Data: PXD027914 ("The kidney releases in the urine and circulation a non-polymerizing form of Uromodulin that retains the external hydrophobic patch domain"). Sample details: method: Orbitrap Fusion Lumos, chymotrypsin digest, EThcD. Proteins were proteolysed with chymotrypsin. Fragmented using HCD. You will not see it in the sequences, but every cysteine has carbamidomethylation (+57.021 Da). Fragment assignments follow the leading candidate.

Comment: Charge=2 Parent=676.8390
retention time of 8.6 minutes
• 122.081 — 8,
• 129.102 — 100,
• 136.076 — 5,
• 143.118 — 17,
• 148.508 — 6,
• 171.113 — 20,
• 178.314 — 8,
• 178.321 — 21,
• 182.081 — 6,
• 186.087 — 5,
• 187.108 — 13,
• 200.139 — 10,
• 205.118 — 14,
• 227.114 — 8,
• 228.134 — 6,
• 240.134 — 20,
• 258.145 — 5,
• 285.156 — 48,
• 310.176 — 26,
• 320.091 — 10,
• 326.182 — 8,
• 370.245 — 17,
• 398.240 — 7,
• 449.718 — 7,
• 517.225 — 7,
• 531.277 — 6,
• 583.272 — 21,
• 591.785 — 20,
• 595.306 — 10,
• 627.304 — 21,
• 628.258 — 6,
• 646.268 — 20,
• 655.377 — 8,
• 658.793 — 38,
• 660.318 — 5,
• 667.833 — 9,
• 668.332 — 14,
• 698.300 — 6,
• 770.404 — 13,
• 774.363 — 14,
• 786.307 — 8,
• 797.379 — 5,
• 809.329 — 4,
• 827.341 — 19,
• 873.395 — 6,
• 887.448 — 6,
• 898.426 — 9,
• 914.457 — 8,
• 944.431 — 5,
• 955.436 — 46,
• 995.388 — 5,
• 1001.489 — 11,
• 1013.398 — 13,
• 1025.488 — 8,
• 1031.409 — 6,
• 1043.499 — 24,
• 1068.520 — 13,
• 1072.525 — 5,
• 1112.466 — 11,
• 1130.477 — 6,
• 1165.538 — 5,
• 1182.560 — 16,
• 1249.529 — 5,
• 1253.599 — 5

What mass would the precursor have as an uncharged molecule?
1351.663 Da, from (m/z − 1.00728) × 2.

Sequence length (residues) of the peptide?
Length: 12 residues.

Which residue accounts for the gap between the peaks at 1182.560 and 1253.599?
Peak-to-peak difference 71.039; matches alanine (A), residue mass 71.037.

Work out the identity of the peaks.
182.081: y1 +Y; 310.176: y2 +K; 583.272: y5 +GSE; 698.300: y6 +D; 827.341: y7 +Q(deam); 955.436: y8 +K; 1068.520: y9 +I; 1182.560: y10 +N; 591.785: y10 2+; 1253.599: y11 +A; 627.304: y11 2+; 171.113: b2 +VA; 285.156: b3 +N; 398.240: b4 +I; 655.377: b6 +KQ(deam); 770.404: b7 +D; 914.457: b9 +GS; 1043.499: b10 +E; 809.329: y7-H2O; 1165.538: y10-NH3; 1025.488: b10-H2O; 143.118: a2; 370.245: a4; 667.833: parent-H2O 2+; 186.087: int. AN; 200.139: int. NI-CO; 228.134: int. NI; 258.145: int. KQ(deam); 136.076: immonium Y; 668.332: parent-H2O 2+ isotope

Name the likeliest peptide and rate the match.
  VANIKQ(deam)DGSEKY	near certain

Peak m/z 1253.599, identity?
m/z 1253.599 represents y11, namely the last 11 residues (ANIKQDGSEKY), charge 1+.

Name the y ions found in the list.
y1, y2, y5, y6, y7, y8, y9, y10 and y11.

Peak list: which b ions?
b2, b3, b4, b6, b7, b9 and b10.